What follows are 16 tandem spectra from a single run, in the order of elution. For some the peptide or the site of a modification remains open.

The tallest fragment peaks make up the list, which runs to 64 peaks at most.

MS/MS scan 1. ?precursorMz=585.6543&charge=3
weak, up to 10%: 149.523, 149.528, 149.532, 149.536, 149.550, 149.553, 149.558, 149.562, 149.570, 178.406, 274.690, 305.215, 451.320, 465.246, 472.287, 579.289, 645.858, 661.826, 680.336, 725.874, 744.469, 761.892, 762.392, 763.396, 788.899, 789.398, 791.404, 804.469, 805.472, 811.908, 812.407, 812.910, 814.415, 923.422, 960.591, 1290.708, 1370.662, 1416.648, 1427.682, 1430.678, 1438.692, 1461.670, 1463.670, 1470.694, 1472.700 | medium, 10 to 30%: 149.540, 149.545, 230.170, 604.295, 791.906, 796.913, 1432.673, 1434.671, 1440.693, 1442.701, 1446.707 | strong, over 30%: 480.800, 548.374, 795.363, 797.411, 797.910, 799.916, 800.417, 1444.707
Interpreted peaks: {"y2^2+": 274.69, "whole tag": 305.22, "y1": 451.32, "b1": 465.25, "y6-NH3^2+": 472.29, "y6^2+": 480.80, "y2": 548.37, "b2": 579.29, "b8^2+": 604.30, "y9^2+": 645.86, "b3": 680.34, "y4-NH3": 744.47, "b4": 795.36, "b5": 923.42, "y6": 960.59, "y9": 1290.71}
Candidate peptides: {"[+304.2071]-C[+57.0215]NTDQAGRPK[+304.2071]": "99%"}
Mass error: +1.2 ppm
Residues whose order the peaks leave open: A6-R8

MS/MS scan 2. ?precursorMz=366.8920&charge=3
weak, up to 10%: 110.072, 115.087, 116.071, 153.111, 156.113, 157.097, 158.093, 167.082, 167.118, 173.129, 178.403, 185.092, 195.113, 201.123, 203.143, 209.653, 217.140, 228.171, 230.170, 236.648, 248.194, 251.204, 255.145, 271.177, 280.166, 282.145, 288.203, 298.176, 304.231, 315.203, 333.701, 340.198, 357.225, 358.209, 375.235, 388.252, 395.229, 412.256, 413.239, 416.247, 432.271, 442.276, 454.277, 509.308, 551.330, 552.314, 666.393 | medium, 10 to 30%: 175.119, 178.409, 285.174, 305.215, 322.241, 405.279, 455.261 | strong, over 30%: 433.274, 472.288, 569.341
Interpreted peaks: {"PS-CO internal": 157.10, "y1-NH3": 158.09, "PS-H2O internal": 167.08, "PP-CO internal": 167.12, "SI-CO internal": 173.13, "y1": 175.12, "PS internal": 185.09, "PP internal": 195.11, "SI internal": 201.12, "y4^2+": 236.65, "y2-NH3": 271.18, "PSI-H2O internal": 280.17, "PPS internal": 282.15, "y5^2+": 285.17, "y2": 288.20, "PSI internal": 298.18, "whole tag": 305.22, "y6^2+": 333.70, "y3-H2O": 357.23, "y3-NH3": 358.21, "y3": 375.24, "PPSI internal": 395.23, "a1": 405.28, "b1": 433.27, "y4-H2O": 454.28, "y4-NH3": 455.26, "y4": 472.29, "y5-H2O": 551.33, "y5-NH3": 552.31, "y5": 569.34, "y6": 666.39}
Candidate peptides: {"[+304.2071]-QPPPSIR": "99%"}
Mass error: +2.2 ppm
Residues whose order the peaks leave open: none

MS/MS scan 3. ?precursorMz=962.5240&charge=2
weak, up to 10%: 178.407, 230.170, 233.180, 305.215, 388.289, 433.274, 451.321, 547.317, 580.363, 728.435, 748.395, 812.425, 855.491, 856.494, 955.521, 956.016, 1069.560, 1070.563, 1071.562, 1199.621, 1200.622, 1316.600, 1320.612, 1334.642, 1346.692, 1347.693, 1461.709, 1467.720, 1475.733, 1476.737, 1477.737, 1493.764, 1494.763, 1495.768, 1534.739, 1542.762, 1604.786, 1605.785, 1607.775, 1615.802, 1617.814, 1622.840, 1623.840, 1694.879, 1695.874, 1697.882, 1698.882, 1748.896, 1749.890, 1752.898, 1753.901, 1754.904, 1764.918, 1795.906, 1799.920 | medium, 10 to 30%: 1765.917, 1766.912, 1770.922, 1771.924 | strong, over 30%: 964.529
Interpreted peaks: none made
Candidate peptides: no reliable match

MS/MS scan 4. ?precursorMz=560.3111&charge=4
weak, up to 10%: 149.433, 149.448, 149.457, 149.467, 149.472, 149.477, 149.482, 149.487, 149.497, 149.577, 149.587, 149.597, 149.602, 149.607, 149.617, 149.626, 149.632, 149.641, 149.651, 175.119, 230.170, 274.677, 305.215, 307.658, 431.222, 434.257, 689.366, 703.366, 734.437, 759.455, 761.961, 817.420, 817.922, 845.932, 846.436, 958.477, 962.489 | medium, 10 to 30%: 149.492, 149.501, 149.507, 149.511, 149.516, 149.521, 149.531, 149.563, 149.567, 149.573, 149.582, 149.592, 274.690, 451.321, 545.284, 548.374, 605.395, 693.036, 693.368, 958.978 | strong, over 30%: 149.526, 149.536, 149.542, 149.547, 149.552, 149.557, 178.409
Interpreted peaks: none made
Candidate peptides: none found

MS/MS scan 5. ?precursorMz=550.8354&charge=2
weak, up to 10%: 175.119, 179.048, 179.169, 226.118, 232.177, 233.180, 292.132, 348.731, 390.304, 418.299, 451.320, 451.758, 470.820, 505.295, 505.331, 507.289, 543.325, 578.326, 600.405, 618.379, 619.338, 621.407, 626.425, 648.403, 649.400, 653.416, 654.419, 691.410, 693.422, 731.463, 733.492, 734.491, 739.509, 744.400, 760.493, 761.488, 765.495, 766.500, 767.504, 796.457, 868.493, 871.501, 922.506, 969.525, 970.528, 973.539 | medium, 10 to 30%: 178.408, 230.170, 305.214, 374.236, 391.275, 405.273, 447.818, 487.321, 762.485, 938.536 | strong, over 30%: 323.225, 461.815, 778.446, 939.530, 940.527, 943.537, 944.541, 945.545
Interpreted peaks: none made
Candidate peptides: no confident match

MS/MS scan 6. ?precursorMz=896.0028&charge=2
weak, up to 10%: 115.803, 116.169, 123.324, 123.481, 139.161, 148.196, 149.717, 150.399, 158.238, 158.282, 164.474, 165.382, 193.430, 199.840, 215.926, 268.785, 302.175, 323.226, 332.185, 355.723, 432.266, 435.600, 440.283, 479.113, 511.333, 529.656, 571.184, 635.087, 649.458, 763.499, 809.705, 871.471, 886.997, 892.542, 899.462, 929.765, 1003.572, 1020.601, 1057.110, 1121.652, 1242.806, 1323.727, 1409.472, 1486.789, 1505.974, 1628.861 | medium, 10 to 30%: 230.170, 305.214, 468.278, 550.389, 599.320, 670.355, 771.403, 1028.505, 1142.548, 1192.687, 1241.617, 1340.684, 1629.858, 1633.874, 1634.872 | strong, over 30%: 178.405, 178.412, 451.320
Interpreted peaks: {"whole tag": 305.21, "a1": 440.28, "y1": 451.32, "b1": 468.28, "y2": 550.39, "b2": 599.32, "y3": 649.46, "b3": 670.36, "y4": 763.50, "b4": 771.40, "a5": 871.47, "precursor-H2O^2+": 887.00, "y5": 892.54, "b5": 899.46, "y6-NH3": 1003.57, "y6": 1020.60, "b6": 1028.51, "y7": 1121.65, "b7": 1142.55, "y8": 1192.69, "b8": 1241.62, "y9": 1323.73, "b9": 1340.68}
Candidate peptides: {"[+304.2071]-YMATQENVVK[+304.2071]": "99%"}
Mass error: +0.9 ppm
Residues whose order the peaks leave open: none

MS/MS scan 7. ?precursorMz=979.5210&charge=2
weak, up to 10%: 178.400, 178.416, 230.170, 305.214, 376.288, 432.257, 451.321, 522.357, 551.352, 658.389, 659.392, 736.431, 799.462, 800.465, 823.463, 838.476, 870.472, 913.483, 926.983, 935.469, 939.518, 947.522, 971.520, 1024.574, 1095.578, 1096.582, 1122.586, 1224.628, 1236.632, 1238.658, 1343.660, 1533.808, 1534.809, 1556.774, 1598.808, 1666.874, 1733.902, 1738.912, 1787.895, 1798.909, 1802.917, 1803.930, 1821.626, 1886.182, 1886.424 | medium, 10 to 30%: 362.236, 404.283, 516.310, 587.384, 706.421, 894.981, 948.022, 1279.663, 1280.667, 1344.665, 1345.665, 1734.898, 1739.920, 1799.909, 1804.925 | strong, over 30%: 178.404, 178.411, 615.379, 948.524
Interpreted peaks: {"whole tag": 305.21, "b1": 362.24, "b3": 516.31, "a4": 587.38, "b4": 615.38, "y6-CH4SO": 658.39, "b6": 799.46, "b6 M+1": 800.47, "y8-CH4SO": 870.47, "precursor-CH4SO^2+": 947.52, "precursor-CH4SO^2+ M+1": 948.02, "b8": 1024.57, "y10-CH4SO": 1095.58, "y12-CH4SO": 1279.66, "y12": 1343.66}
Candidate peptides: {"[+304.2071]-GPGVPSPQPDVTM[+15.9949]LSR": "70%"}

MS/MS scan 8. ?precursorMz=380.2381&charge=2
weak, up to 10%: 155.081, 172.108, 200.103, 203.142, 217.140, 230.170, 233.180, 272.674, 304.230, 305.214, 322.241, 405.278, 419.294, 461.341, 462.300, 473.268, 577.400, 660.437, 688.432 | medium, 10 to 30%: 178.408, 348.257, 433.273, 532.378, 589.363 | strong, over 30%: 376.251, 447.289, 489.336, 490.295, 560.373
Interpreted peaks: none made
Candidate peptides: no reliable match

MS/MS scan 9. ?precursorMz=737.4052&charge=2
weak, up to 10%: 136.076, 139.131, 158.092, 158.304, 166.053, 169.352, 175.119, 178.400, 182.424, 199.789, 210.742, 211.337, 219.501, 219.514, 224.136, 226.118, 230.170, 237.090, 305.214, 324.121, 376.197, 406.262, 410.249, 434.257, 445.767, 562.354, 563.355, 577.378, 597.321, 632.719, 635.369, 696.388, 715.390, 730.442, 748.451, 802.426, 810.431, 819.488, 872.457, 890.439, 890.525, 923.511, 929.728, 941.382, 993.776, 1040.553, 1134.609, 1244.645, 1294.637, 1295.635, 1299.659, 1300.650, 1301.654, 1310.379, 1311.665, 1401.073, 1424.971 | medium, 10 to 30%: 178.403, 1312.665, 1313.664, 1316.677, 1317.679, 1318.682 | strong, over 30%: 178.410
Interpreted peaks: {"imm. Y": 136.08, "y1-NH3": 158.09, "y1": 175.12, "whole tag": 305.21, "a1": 406.26, "b1": 434.26, "b2": 597.32, "b3": 696.39, "b4": 810.43, "b5": 923.51, "y8": 1040.55, "b7-H2O": 1134.61}
Candidate peptides: {"[+304.2071]-EYVNIQTFR": "75%"}

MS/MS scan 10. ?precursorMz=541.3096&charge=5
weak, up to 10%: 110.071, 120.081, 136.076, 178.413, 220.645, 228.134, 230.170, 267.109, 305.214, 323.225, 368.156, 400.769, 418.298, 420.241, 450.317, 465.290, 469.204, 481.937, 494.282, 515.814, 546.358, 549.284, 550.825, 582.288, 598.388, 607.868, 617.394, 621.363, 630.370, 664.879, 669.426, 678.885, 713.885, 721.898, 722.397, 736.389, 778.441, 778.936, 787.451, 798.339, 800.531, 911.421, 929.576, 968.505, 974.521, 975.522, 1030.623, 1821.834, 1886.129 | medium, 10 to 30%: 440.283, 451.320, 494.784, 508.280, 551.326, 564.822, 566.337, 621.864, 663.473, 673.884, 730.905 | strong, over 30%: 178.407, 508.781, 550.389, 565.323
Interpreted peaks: none made
Candidate peptides: no reliable match

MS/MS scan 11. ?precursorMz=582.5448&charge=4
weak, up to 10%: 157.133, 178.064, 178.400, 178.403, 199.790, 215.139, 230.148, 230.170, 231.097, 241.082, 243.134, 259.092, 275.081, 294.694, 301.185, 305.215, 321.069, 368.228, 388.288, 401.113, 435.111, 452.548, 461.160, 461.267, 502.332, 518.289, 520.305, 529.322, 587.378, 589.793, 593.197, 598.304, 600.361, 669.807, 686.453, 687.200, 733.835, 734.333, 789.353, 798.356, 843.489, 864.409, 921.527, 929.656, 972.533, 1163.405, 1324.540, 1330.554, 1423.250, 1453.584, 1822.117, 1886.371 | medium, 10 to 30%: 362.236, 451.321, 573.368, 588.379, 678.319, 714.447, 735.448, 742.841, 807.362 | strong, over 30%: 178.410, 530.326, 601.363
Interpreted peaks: {"IE-CO internal": 215.14, "EE-CO internal": 231.10, "EE-H2O internal": 241.08, "IE internal": 243.13, "EE internal": 259.09, "C[+57.0215]N internal": 275.08, "y2^2+": 294.69, "whole tag": 305.22, "C[+57.0215]C[+57.0215] internal": 321.07, "b1": 362.24, "y3^2+": 368.23, "C[+57.0215]C[+57.0215]N internal": 435.11, "y1": 451.32, "y7^3+": 452.55, "C[+57.0215]NW internal": 461.16, "y4^2+": 461.27, "a3": 502.33, "y5^2+": 518.29, "b3": 530.33, "a4": 573.37, "y2": 588.38, "y6-NH3^2+": 589.79, "y6^2+": 598.30, "b4": 601.36, "y7-NH3^2+": 669.81, "y7^2+": 678.32, "a5": 686.45, "b5": 714.45, "y8-H2O^2+": 733.84, "y8-NH3^2+": 734.33, "y3": 735.45, "y8^2+": 742.84, "y9-H2O^2+": 798.36, "y9^2+": 807.36, "b6": 843.49, "y4": 921.53, "b7": 972.53}
Candidate peptides: {"[+304.2071]-GPAAIEEC[+57.0215]C[+57.0215]NWFHK[+304.2071]": "99%"}
Mass error: +0.7 ppm
Residues whose order the peaks leave open: P2-A3

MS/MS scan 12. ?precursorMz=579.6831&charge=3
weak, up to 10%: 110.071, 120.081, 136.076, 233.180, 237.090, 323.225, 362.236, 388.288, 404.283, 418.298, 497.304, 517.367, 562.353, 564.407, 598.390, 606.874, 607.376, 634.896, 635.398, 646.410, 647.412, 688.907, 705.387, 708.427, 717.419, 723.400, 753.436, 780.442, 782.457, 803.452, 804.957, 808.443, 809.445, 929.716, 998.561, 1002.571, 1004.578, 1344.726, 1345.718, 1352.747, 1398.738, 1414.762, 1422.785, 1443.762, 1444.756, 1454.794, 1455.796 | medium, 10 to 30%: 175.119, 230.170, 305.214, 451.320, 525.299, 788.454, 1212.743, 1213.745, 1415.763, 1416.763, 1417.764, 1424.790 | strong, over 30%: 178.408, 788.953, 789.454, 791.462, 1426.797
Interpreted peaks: {"imm. F": 120.08, "imm. Y": 136.08, "y1": 175.12, "whole tag": 305.21, "b1": 362.24, "a2": 497.30, "b2": 525.30, "y7^2+": 606.87, "y7^2+ M+1": 607.38, "b6^2+": 634.90, "b6^2+ M+1": 635.40, "b4-H2O": 705.39, "b7^2+": 708.43, "b4": 723.40, "y7": 1212.74, "y7 M+1": 1213.75}
Candidate peptides: {"[+304.2071]-GYPTIK[+304.2071]FFR": "90%"}
Mass error: +0.2 ppm
Residues whose order the peaks leave open: P3-T4, I5-K6

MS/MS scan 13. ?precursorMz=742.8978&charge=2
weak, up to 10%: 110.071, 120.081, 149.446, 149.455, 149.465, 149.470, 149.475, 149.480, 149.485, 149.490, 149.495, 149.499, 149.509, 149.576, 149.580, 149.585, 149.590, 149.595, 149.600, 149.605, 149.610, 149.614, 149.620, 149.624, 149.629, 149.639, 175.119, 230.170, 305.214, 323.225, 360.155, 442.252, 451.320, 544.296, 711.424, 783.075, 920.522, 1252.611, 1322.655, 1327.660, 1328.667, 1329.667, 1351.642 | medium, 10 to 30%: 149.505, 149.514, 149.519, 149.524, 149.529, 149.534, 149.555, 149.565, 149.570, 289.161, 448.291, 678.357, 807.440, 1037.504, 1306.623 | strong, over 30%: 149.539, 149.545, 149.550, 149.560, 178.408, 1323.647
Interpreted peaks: none made
Candidate peptides: no confident match

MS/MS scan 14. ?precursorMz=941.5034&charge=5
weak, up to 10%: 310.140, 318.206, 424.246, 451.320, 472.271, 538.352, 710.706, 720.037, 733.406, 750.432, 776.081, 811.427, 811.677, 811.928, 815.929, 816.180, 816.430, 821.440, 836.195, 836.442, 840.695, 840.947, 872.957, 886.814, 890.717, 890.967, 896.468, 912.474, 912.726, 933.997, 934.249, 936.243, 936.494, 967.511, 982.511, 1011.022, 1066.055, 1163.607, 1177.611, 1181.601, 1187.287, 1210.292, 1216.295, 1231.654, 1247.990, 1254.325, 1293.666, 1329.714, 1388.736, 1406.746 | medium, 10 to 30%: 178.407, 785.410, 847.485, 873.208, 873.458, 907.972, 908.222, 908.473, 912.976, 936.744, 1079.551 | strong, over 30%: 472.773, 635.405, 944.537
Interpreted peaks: none made
Candidate peptides: unidentified

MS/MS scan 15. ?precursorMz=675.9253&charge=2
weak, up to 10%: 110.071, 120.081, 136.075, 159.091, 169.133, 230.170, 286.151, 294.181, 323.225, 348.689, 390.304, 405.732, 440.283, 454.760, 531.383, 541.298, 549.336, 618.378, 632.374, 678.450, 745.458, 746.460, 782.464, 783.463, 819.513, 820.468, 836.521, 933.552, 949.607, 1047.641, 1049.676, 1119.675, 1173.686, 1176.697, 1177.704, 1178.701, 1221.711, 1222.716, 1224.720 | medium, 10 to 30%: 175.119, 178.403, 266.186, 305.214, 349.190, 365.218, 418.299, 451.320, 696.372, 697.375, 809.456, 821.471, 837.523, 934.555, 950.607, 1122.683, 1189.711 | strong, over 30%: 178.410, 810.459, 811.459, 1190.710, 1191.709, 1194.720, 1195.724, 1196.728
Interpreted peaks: {"imm. F": 120.08, "y1": 175.12, "y2-NH3": 286.15, "whole tag": 305.21, "a1": 390.30, "b1": 418.30, "b2": 531.38, "b3": 678.45, "y7": 820.47, "b5": 836.52, "y8": 933.55, "b6": 949.61}
Candidate peptides: {"[+304.2071]-LIFGTLVQR": "90%"}
Mass error: +0.4 ppm
Residues whose order the peaks leave open: G4-T5, V7-Q8

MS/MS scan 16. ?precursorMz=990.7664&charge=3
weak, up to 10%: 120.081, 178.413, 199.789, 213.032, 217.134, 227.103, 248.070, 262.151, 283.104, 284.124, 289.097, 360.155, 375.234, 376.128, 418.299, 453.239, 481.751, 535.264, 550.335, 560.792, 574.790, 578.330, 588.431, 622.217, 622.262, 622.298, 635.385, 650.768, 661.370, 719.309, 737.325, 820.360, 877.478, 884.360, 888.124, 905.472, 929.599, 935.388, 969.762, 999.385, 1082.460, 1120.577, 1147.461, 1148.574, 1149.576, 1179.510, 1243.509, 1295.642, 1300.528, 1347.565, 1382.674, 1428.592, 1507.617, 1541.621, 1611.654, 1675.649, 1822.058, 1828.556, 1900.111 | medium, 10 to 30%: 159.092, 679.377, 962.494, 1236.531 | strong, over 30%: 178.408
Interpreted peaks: {"imm. F": 120.08, "imm. W": 159.09, "PE internal": 227.10, "SC[+57.0215] internal": 248.07, "y2": 262.15, "PEG internal": 284.12, "C[+57.0215]Q internal": 289.10, "PFD internal": 360.16, "y3": 375.23, "SC[+57.0215]Q internal": 376.13, "b1": 418.30, "y4": 535.26, "a2": 550.34, "b2": 578.33, "PFDM[+15.9949]D internal": 622.22, "y10^2+": 622.26, "y5": 622.30, "y11^2+": 650.77, "b3-H2O": 661.37, "b3": 679.38, "y6-H2O": 719.31, "y6": 737.33, "y7-CH4SO": 820.36, "a5": 877.48, "y7": 884.36, "b5": 905.47, "y8-CH4SO": 935.39, "b6": 962.49, "y8": 999.39, "y9-CH4SO": 1082.46, "a7": 1120.58, "b7": 1148.57, "b7 M+1": 1149.58, "y10-CH4SO": 1179.51, "y11-CH4SO": 1236.53, "y10": 1243.51, "b8": 1295.64, "y11": 1300.53, "b9": 1382.67, "y12": 1428.59, "y14-CH4SO": 1611.65, "y14": 1675.65}
Candidate peptides: {"[+304.2071]-LC[+57.0215]TPEGWFSC[+57.0215]QGPFDM[+15.9949]DSC[+57.0215]LSR": "99%"}
Mass error: -0.1 ppm
Residues whose order the peaks leave open: P4-E5, P13-F14, S21-R22

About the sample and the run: The sample originates from Homo sapiens. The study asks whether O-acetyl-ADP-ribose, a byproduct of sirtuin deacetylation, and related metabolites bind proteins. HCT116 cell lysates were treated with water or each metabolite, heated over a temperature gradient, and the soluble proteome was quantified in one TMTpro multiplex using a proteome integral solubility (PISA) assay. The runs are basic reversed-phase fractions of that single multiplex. Experimental condition: strain: HCT116; material: cell lysate; extract: soluble fraction after 48-58 °C heat gradient; multiplexed treatments: water control, O-acetyl-ADP-ribose, ADP-ribose, nicotinamide, NAD, AMP (1 mM each). Protein cleavage by trypsin. Fragmentation by HCD; spectra measured on Orbitrap Fusion Lumos.